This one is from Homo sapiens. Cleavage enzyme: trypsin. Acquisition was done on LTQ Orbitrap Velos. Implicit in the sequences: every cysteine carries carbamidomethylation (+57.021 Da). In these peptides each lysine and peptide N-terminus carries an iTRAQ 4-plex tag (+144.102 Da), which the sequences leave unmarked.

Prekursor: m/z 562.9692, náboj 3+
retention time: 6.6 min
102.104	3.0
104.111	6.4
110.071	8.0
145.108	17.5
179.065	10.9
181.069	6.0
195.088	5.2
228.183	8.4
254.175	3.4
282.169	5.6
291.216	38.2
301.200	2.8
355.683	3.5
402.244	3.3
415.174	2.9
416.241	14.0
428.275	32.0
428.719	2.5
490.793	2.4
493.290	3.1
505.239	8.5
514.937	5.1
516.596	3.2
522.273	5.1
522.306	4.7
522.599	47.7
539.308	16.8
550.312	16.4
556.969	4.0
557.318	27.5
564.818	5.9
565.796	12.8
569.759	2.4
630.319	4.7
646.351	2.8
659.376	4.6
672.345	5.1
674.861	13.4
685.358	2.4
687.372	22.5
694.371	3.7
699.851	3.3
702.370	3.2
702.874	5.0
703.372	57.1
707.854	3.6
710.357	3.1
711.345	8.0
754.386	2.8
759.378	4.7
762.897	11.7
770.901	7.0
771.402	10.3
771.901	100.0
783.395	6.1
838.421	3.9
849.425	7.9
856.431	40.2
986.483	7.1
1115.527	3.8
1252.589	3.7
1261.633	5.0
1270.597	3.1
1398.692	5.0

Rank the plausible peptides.
HGGYKPSDEHK [99%]

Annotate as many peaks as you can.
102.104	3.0 [?]
104.111	6.4 [?]
110.071	8.0 [immonium H]
145.108	17.5 [tag ion]
179.065	10.9 [?]
181.069	6.0 [?]
195.088	5.2 [?]
228.183	8.4 [?]
254.175	3.4 [a1]
282.169	5.6 [b1]
291.216	38.2 [y1]
301.200	2.8 [?]
355.683	3.5 [?]
402.244	3.3 [?]
415.174	2.9 [?]
416.241	14.0 [b5^2]
428.275	32.0 [y2]
428.719	2.5 [y6^2]
490.793	2.4 [?]
493.290	3.1 [internal-GYK]
505.239	8.5 [?]
514.937	5.1 [?]
516.596	3.2 [?]
522.273	5.1 [?]
522.306	4.7 [?]
522.599	47.7 [?]
539.308	16.8 [y3-H2O]
550.312	16.4 [internal-GGYK]
556.969	4.0 [parent-H2O^3]
557.318	27.5 [y3]
564.818	5.9 [y7^2]
565.796	12.8 [b8^2]
569.759	2.4 [?]
630.319	4.7 [b9^2]
646.351	2.8 [y8^2]
659.376	4.6 [?]
672.345	5.1 [y4]
674.861	13.4 [y9^2]
685.358	2.4 [?]
687.372	22.5 [?]
694.371	3.7 [y10-H2O^2]
699.851	3.3 [?]
702.370	3.2 [?]
702.874	5.0 [?]
703.372	57.1 [y10^2]
707.854	3.6 [?]
710.357	3.1 [?]
711.345	8.0 [?]
754.386	2.8 [?]
759.378	4.7 [y5]
762.897	11.7 [?]
770.901	7.0 [?]
771.402	10.3 [?]
771.901	100.0 [?]
783.395	6.1 [?]
838.421	3.9 [y6-H2O]
849.425	7.9 [?]
856.431	40.2 [y6]
986.483	7.1 [?]
1115.527	3.8 [?]
1252.589	3.7 [?]
1261.633	5.0 [?]
1270.597	3.1 [?]
1398.692	5.0 [?]

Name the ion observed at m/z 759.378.
The ion y5 gives the peak at m/z 759.378; it corresponds to the last 5 residues (SDEHK), charge 1+.

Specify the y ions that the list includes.
y1, y2, y3, y4, y5, y6, y7, y8, y9 and y10.